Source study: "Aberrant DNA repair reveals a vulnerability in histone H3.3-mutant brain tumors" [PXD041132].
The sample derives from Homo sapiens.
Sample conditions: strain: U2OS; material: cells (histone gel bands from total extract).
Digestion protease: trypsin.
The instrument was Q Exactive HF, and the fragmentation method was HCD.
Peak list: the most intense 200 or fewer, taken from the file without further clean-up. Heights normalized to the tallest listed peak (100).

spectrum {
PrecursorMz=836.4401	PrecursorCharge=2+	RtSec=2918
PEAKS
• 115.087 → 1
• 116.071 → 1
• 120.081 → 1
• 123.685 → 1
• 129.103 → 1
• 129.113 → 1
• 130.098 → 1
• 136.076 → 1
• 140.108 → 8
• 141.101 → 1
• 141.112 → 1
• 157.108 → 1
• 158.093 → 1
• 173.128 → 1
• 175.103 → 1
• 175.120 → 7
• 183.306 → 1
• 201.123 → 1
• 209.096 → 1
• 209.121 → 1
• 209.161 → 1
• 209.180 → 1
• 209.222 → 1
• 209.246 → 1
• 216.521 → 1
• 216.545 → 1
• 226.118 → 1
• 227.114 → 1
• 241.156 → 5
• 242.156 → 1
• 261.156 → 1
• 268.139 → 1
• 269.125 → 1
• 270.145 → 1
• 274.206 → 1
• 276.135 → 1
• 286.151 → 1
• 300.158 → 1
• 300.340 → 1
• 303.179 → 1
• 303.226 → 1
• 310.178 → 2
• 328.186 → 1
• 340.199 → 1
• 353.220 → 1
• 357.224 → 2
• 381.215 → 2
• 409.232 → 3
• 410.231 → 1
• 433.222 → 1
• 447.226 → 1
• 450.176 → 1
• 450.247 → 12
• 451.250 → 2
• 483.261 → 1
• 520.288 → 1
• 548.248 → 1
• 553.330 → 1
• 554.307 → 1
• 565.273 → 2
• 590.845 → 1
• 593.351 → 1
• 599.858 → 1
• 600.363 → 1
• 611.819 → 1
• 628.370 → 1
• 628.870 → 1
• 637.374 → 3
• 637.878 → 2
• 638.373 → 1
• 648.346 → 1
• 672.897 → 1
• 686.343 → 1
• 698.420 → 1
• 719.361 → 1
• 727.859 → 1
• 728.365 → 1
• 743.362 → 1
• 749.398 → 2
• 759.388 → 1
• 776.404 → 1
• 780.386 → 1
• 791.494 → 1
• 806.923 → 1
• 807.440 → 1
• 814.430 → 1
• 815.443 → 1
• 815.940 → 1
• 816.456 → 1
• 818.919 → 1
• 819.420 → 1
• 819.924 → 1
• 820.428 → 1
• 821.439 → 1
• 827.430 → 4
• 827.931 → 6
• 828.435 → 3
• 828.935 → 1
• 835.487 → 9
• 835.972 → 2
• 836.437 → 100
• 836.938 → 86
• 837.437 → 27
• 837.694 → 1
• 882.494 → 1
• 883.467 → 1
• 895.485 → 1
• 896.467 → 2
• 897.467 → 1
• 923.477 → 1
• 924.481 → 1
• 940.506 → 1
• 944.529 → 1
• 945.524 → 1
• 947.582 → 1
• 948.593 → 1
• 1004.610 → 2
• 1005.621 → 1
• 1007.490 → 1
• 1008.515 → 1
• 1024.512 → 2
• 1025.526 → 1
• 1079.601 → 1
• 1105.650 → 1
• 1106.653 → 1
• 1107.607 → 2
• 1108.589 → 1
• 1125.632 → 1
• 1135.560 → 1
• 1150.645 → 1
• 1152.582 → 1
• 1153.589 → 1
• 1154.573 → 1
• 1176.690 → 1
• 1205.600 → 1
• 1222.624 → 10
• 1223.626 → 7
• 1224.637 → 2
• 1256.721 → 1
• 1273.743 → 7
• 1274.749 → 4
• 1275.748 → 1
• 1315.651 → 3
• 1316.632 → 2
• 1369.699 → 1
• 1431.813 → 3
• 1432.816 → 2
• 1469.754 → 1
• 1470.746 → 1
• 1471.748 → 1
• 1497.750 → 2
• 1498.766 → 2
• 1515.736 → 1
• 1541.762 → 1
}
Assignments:
175.120: y1
303.179: y2
450.247: y3
565.273: y4
749.398: y5
896.467: y6
1024.512: y7
1152.582: y8
1315.651: y9
1471.748: y10
201.123: b2
357.224: b3
520.288: b4
648.346: b5
776.404: b6
923.477: b7
1107.607: b8
554.307: b8^2+
1222.624: b9
611.819: b9^2+
1369.699: b10
1497.750: b11
157.108: y1-H2O
158.093: y1-NH3
286.151: y2-NH3
433.222: y3-NH3
548.248: y4-NH3
1007.490: y7-NH3
1135.560: y8-NH3
727.859: y10-NH3^2+
1541.762: y11-NH3
340.199: b3-NH3
759.388: b6-NH3
1205.600: b9-NH3
173.128: a2
895.485: a7
1079.601: a8
1469.754: a11
827.430: parent-H2O^2+
827.931: parent-NH3^2+
836.437: parent^2+
276.135: internal-QF
300.158: internal-K[Propionyl]D
447.226: internal-FK[Propionyl]D
120.081: imm(F)
129.113: imm(R)
136.076: imm(Y)
451.250: y3 13C
728.365: y10-NH3^2+ 13C
828.435: parent-NH3^2+ 13C
828.935: parent-NH3^2+ 13C2
836.938: parent^2+ 13C
837.437: parent^2+ 13C2
897.467: y6 13C
924.481: b7 13C
1153.589: y8 13C
1223.626: b9 13C
1224.637: b9 13C2
1470.746: a11 13C
1498.766: b11 13C
Proposed sequence: LSRYQQFK[Propionyl]DFQR (prob. 90%)
Modifications: propionylation on K8; Chemical formula: C76H114N22O21; Precursor mass error: +7.6 ppm; Matched intensity: 75%; Backbone bonds with an ion: 10 of 11; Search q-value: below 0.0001; Order not fixed by the main ion series: L1-S2